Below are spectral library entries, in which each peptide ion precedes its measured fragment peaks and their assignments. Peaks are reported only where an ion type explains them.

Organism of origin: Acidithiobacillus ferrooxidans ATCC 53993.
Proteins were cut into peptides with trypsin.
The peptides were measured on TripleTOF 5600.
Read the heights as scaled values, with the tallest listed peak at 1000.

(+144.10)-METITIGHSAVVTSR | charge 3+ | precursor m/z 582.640
```
moz 110.073; int 613; ion imm H
moz 175.120; int 127; ion y1
moz 258.145; int 289; ion internal SAV
moz 346.168; int 103; ion y3-NH3
moz 405.199; int 230; ion b2
moz 478.238; int 203; ion a3
moz 488.230; int 505; ion b3-H2O
moz 506.249; int 702; ion b3
moz 601.315; int 280; ion b4-H2O
moz 614.362; int 312; ion y6-H2O
moz 619.320; int 372; ion b4
moz 632.363; int 352; ion y6
moz 701.388; int 142; ion y7-H2O
moz 702.360; int 541; ion b5-H2O
moz 719.401; int 1000; ion y7
moz 815.432; int 129; ion b6-H2O
moz 856.464; int 72; ion y8
moz 890.473; int 190; ion b7
moz 895.486; int 68; ion y9-H2O
moz 913.488; int 472; ion y9
moz 1026.557; int 129; ion y10
moz 1109.594; int 65; ion y11-H2O
moz 1127.623; int 81; ion y11
```
Confidence in the match: 0.99

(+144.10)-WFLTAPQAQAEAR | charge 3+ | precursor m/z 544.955
```
moz 120.080; int 209; ion imm F
moz 145.110; int 461; ion cleaved tag
moz 158.095; int 126; ion y1-NH3
moz 175.122; int 372; ion y1
moz 229.133; int 187; ion y2-NH3
moz 246.157; int 488; ion y2
moz 331.193; int 774; ion b1
moz 375.202; int 165; ion y3
moz 446.238; int 347; ion y4
moz 478.259; int 693; ion b2
moz 557.273; int 210; ion y5-NH3
moz 563.344; int 320; ion a3
moz 574.297; int 221; ion y5
moz 591.344; int 335; ion b3
moz 645.330; int 951; ion y6
moz 674.383; int 1000; ion b4-H2O
moz 692.397; int 162; ion b4
moz 756.380; int 465; ion y7-NH3
moz 773.396; int 529; ion y7
moz 870.460; int 269; ion y8
```
Confidence in the match: 0.99